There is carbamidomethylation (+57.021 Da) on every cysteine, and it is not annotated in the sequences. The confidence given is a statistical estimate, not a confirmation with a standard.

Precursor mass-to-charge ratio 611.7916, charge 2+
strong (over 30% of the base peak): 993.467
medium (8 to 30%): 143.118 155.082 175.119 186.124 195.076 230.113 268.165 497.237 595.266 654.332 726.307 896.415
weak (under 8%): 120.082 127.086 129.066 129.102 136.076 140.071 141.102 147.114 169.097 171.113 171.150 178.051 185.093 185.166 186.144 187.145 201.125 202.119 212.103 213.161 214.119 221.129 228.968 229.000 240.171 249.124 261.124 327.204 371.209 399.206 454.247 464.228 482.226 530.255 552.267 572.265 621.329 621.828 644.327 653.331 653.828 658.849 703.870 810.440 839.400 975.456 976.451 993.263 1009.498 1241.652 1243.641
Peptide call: TQPGLMMSMAR, very high
Modifications: none
Precursor mass error: +1.5 ppm
Backbone bonds with an ion: 7 of 10
Peak assignments:
127.086 → internal PG-28
143.118 → internal GL-28
155.082 → internal PG
171.113 → internal GL
175.119 → y1
202.119 → a2
212.103 → b2-18
230.113 → b2
268.165 → internal PGL
399.206 → internal PGLM
464.228 → y4
497.237 → y9^2
552.267 → y10-18^2
595.266 → y5
726.307 → y6
839.400 → y7
896.415 → y8
975.456 → y9-18
993.467 → y9

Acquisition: Experimental condition: organism: Metallosphaera javensis and Candidatus Micrarchaeota ARM-1; material: whole cells; treatment: co-culture with symbiont ARM-1. The sample was digested using trypsin. The fragmentation method was HCD, and the measurements were made on Orbitrap Exploris 480.